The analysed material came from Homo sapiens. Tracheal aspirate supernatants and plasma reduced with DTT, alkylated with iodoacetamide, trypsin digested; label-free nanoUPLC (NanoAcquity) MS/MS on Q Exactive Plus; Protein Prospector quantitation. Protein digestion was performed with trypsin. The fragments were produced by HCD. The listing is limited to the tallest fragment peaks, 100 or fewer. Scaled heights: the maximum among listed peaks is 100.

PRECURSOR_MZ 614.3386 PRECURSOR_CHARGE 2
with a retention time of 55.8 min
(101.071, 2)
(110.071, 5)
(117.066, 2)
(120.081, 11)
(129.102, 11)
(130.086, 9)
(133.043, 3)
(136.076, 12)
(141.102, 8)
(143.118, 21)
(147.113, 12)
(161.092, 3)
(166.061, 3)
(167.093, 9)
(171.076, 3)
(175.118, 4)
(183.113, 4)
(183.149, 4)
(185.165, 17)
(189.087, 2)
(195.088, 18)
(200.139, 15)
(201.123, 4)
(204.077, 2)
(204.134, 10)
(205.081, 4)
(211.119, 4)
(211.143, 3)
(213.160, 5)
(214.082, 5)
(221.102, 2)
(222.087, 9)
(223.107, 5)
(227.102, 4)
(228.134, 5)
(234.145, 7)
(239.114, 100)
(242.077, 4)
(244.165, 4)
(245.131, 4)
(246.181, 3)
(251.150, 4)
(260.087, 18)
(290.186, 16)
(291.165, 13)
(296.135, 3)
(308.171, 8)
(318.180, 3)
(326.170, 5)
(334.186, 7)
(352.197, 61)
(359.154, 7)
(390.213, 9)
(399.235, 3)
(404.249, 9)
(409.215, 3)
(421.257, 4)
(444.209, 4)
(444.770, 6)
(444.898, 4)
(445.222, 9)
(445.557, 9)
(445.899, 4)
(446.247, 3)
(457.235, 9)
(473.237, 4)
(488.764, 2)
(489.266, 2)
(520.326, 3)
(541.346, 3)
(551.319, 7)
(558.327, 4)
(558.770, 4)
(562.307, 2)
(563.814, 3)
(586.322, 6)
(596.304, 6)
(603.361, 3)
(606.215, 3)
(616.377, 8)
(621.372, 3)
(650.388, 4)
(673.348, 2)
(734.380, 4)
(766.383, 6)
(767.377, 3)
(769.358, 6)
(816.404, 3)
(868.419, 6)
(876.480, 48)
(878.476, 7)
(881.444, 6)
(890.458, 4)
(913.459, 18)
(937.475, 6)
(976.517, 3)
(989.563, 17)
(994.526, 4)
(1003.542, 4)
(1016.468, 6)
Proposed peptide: unassigned